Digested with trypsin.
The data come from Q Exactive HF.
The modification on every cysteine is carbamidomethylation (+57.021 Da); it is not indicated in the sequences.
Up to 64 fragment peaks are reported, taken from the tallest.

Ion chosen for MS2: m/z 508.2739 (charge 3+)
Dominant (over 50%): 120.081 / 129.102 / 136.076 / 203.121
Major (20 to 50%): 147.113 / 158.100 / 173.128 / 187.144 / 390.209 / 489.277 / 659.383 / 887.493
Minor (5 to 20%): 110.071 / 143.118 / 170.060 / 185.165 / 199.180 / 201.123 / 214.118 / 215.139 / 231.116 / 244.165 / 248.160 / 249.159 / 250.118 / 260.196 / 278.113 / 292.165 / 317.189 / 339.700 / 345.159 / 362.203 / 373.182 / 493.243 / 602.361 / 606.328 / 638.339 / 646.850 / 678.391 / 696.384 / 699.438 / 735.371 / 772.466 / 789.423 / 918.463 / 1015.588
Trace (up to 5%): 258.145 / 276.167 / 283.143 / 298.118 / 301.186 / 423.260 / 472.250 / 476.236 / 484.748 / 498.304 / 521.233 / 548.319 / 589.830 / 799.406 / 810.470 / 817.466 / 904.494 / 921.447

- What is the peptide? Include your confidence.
  1. MVNYKDLGLVNTR 99%

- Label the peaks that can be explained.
  136.076 → imm Y
203.121 → a2
231.116 → b2
276.167 → y2
345.159 → b3
373.182 → y3-NH3
390.209 → y3
472.250 → y4-NH3
489.277 → y4
521.233 → int(NYKD)
589.830 → y10²⁺
602.361 → y5
638.339 → y11-NH3²⁺
646.850 → y11²⁺
659.383 → y6
696.384 → y12²⁺
772.466 → y7
887.493 → y8
921.447 → b8
1015.588 → y9

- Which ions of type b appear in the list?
  b2, b3 and b8.